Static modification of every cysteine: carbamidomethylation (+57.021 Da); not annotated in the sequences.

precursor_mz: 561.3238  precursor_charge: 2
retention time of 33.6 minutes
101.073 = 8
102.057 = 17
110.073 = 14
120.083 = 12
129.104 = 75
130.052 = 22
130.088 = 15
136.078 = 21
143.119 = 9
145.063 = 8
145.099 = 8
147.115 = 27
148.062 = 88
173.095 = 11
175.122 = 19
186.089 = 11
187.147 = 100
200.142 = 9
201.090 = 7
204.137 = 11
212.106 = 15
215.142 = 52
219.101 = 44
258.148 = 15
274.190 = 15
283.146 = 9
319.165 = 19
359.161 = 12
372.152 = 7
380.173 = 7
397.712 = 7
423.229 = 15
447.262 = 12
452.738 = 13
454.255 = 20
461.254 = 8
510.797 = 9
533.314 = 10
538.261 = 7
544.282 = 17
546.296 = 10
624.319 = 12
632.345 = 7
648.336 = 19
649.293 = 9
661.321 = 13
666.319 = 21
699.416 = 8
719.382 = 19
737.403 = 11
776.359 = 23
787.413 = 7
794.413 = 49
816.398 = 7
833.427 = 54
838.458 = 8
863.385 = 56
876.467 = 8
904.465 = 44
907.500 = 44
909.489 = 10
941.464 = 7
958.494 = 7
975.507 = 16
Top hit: TLIKQDFEK, probability 0.99
Formula: C51H84N12O16
Calculated mass: 1120.6128 Da
Mass error: +18.0 ppm
Cleavages seen: 7 of 8
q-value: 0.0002
Protein's organism: Carnobacterium divergens
Neutral mass: 1120.633 Da
Fragment annotation: 187.147: a2; 129.104: y1-H2O; 215.142: b2; 794.413: y6; 907.500: y7; 147.115: y1; 666.319: y5; 454.255: y7^2; 102.057: immonium E; 130.088: y1-NH3; 258.148: y2-H2O; 423.229: y3; 120.083: immonium F; 510.797: y8^2; 649.293: y5-NH3; 101.073: immonium Q; 699.416: b6; 958.494: b8-NH3; 397.712: y6^2; 538.261: y4
Probable co-eluting peptide: KYGLADANAAE [z=2] - 148.062: y1; 219.101: y2; 533.314: b5; 719.382: b7; 833.427: b8; 904.465: b9; 975.507: b10

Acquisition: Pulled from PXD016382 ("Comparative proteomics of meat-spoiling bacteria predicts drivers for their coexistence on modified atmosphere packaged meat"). Proteolysis was carried out with trypsin. Fragmentation was carried out by HCD, with Q Exactive HF-X as the instrument.